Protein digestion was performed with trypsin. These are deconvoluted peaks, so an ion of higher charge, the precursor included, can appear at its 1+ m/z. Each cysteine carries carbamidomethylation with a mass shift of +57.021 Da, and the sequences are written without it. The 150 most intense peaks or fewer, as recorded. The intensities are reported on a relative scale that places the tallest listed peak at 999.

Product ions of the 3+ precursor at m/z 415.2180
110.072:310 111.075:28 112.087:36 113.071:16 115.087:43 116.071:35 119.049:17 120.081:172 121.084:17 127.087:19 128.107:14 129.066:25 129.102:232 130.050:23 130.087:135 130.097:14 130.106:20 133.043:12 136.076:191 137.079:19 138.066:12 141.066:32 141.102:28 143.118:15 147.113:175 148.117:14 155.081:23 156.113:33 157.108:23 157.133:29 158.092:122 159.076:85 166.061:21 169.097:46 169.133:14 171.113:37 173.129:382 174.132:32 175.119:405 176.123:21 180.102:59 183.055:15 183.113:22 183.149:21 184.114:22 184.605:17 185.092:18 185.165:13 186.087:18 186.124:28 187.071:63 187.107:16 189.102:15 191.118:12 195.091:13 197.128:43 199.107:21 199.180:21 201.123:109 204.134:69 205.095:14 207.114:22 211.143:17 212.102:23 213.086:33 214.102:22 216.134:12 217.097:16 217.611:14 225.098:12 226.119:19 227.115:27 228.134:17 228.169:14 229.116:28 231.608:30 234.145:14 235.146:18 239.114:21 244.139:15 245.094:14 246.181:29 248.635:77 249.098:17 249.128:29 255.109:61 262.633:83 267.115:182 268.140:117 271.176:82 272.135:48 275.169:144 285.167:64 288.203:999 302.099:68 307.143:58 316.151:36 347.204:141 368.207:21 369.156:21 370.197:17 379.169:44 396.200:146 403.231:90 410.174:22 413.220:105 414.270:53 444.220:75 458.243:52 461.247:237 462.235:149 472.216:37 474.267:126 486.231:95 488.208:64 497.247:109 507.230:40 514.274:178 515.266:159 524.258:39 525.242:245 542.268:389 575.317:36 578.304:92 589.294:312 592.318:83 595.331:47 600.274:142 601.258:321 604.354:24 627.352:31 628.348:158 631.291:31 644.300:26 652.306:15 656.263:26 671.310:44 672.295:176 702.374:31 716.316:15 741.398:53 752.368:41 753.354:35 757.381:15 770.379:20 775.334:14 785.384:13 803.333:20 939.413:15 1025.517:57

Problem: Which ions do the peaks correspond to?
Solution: y1 175.12 | y2 288.20 | y3 403.23 | y4 474.27 | y5 589.29 | y6 702.37 | b2 285.17 | b3 2+ 207.11 | b4 542.27 | b6 770.38 | y1-H2O 157.11 | y1-NH3 158.09 | y2-NH3 271.18 | b2-NH3 268.14 | b3-NH3 396.20 | b4-H2O 524.26 | b4-NH3 525.24 | b4-H2O 2+ 262.63 | b6-H2O 752.37 | b6-NH3 753.35 | b8-NH3 939.41 | a4 514.27 | int(DAD) 302.10 | immonium R-NH3 112.09 | y1 iso1 176.12

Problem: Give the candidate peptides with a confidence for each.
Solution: QRQEIDADLR, high, 99%